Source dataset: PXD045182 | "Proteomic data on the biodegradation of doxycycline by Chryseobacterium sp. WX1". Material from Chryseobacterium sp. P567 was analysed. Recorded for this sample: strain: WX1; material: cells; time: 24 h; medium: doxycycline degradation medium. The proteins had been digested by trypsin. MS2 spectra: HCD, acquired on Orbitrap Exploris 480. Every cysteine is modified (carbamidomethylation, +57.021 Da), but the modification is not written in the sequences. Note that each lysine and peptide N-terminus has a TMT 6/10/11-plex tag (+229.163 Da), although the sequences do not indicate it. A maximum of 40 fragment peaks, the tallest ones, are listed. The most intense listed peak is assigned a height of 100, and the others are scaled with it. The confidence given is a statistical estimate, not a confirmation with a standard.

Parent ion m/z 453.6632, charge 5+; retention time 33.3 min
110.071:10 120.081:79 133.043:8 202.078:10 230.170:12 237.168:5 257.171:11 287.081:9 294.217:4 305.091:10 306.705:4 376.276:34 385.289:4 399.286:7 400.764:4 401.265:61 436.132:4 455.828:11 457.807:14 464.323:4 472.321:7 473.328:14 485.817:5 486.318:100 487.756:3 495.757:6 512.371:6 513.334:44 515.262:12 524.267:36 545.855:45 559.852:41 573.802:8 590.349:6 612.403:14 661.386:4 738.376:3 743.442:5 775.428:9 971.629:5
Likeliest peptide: KVDLGFVGSCMVHK (prob. 0.99)
Modifications: only the fixed ones; Chemical formula: C93[13C]12H173N22[15N]3O25S2; Theoretical neutral mass: 2263.2790 Da; Error: +0.3 ppm; Matched intensity: 78%; Cleavages seen: 11 of 13; Residues the ladder does not order: V2-D3, S9-C10
Fragment assignments:
376.276: y_1
513.334: y_2
257.171: y_2^2+
612.403: y_3
306.705: y_3^2+
743.442: y_4
495.757: y_6^2+
524.267: y_7^2+
573.802: y_8^2+
294.217: b_1^2+
401.265: b_3^2+
457.807: b_4^2+
971.629: b_5
486.318: b_5^2+
559.852: b_6^2+
515.262: y_7-18^2+
287.081: int. GSC-18
305.091: int. GSC
436.132: int. GSCM
110.071: imm. H
120.081: imm. F
133.043: imm. C(cam)
230.170: whole tag